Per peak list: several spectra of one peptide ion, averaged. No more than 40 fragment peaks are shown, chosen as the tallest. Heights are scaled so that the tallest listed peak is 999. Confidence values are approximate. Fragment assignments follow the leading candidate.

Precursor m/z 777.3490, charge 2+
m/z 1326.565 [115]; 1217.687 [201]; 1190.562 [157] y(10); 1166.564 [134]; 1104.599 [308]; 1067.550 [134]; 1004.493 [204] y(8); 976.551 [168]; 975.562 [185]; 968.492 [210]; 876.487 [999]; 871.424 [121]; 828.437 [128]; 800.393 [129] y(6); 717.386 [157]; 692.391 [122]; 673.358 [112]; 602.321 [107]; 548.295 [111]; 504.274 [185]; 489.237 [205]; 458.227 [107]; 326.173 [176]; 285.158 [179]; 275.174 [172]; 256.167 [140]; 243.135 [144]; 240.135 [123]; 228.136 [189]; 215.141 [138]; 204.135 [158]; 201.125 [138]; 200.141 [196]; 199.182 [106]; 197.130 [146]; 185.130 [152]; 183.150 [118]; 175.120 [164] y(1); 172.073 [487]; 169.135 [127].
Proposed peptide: DTFGEGFYFDSIR [90%]
PTMs: none
Bonds covered: 4 of 12
Organism: Escherichia coli
Residues the ladder does not order: D1-F3, G4-E5, G6-F7, Y8-I12

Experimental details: Organism(s): Escherichia coli. The method of fragmentation was HCD.